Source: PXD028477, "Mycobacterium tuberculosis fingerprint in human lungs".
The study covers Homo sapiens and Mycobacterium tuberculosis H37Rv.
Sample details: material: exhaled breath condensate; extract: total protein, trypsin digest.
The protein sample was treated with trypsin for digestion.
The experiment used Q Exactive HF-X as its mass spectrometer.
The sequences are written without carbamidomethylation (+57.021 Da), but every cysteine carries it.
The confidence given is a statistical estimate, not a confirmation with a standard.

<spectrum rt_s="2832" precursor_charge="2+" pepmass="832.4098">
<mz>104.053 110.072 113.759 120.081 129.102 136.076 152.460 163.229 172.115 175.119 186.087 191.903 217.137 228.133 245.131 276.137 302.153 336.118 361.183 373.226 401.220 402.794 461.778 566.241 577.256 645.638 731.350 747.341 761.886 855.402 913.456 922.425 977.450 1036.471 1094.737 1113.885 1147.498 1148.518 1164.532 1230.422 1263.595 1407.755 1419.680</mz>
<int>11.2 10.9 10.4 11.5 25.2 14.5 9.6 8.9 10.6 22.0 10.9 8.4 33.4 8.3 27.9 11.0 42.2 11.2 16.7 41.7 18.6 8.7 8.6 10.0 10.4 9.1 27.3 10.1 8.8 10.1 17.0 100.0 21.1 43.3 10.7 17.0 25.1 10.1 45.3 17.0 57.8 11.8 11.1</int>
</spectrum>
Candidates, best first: {"MLGVVQNPTFTDADR": 0.99}
Elemental formula: C71H114N20O24S; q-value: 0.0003; Source protein: Cholesterol oxidase (choD, P9WMV9); Location: 126-140; Organism: Mycobacterium tuberculosis; Measured neutral mass: 1662.805 Da; Order not fixed by the main ion series: M1-L2, P8-F10, T11-D12, A13-D14
Annotation: 104.053: immonium M | 120.081: immonium F | 175.119: y1 | 217.137: a2 | 228.133: VQ internal | 245.131: b2 | 302.153: b3 | 361.183: y3 | 373.226: a4 | 401.220: b4 | 577.256: y5 | 922.425: y8 | 1036.471: y9 | 1147.498: y10-NH3 | 1164.532: y10 | 1263.595: y11 | 1419.680: y13